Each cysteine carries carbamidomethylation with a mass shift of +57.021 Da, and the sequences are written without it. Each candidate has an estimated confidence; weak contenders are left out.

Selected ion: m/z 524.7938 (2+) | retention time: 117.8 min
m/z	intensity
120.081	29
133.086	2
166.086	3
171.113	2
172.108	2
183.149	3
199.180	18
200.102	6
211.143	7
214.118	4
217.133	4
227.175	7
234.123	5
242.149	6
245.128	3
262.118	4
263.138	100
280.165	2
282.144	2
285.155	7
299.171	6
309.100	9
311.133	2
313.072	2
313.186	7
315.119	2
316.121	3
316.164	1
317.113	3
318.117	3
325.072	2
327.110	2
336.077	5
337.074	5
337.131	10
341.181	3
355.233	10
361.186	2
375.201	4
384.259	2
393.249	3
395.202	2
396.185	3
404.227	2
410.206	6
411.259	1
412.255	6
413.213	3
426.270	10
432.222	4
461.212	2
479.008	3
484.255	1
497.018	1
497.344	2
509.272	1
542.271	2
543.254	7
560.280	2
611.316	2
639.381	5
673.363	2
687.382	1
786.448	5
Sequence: ILQAVNFPF
Confidence in the match: 99%
Modified residues: none
Elemental formula: C52H77N11O12
Theoretical neutral mass: 1047.5753 Da
Precursor error: -2.2 ppm
Share of listed intensity explained: 69%
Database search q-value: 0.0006
Measured neutral mass: 1047.573 Da
Termini: one end was not made by the enzyme
Order not shown by the fragments: V5-N6
Assignments: {"immonium F": 120.08, "y_1": 166.09, "internal-AV": 171.11, "internal-QA-28": 172.11, "a_2": 199.18, "internal-QA": 200.10, "internal-VN": 214.12, "b_2": 227.18, "internal-NF-28": 234.12, "internal-LQ": 242.15, "y_2-18": 245.13, "internal-NF": 262.12, "y_2": 263.14, "internal-AVN": 285.16, "internal-QAV": 299.17, "internal-LQA": 313.19, "b_3": 355.23, "internal-VNF": 361.19, "y_3": 410.21, "internal-LQAV": 412.26, "internal-QAVN": 413.21, "b_4": 426.27, "internal-AVNF": 432.22, "b_6": 639.38, "b_7": 786.45}

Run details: The biological material was derived from Homo sapiens. Sample conditions: strain: hTERT ipn02.3 2lambda Schwann cell line; material: cultured Schwann cells; genotype: NF2 knockout; clone: NF2 knockout clone 3; medium: DMEM with 10% fetal bovine serum; extract: multiplexed kinase inhibitor bead (MIB) enrichment. The peptides result from digestion with trypsin. The instrument was Q Exactive HF, and the fragmentation method was HCD.